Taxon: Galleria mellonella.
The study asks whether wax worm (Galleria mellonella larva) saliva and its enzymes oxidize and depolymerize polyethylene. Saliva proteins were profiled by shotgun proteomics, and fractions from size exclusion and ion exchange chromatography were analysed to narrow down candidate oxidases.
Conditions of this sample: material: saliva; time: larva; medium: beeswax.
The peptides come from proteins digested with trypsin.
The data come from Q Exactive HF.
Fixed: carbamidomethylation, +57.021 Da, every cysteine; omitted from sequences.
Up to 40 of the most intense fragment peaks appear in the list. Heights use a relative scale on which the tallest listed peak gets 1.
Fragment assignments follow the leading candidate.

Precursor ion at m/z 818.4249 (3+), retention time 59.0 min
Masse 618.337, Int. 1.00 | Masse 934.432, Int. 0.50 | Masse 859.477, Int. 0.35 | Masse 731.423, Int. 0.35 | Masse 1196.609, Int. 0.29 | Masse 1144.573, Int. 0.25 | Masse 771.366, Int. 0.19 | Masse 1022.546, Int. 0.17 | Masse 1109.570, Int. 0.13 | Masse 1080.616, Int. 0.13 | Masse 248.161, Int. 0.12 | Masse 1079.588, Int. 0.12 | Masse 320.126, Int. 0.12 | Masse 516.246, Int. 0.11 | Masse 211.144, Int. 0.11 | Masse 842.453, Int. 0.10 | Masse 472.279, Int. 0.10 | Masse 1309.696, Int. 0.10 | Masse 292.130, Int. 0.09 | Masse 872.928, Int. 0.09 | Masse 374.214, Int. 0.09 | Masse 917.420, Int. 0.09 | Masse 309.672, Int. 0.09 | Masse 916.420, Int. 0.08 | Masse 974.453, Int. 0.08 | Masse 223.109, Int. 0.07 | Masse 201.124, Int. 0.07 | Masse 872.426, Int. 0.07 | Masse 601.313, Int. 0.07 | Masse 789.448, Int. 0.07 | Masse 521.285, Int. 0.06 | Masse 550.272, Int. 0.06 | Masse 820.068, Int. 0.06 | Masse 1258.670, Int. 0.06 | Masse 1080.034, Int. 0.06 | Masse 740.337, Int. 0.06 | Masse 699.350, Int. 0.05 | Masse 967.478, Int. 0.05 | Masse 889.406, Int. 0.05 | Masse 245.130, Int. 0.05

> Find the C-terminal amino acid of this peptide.
R = arginine.

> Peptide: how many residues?
It has 20 residues.

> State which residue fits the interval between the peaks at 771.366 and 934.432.
It works out to 163.066, which fits tyrosine (Y) (residue mass 163.063).

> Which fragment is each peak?
374.214 [y3 +AQR], 521.285 [y4 +F], 618.337 [y5 +P], 309.672 [y5^2], 731.423 [y6 +L], 859.477 [y7 +Q], 1022.546 [y8 +Y], 1109.570 [y9 +S], 1196.609 [y10 +S], 1309.696 [y11 +L], 771.366 [b6], 934.432 [b7 +Y], 516.246 [b8^2 +P], 1144.573 [b9 +L], 601.313 [y5-NH3], 842.453 [y7-NH3], 916.420 [b7-H2O], 201.124 [internal-LS], 211.144 [internal-PL], 245.130 [internal-PF], 292.130 [internal-YQ], 917.420 [b7-H2O M+1]

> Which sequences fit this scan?
1. KYQTSYYPLLSSYQLPFAQR: 99%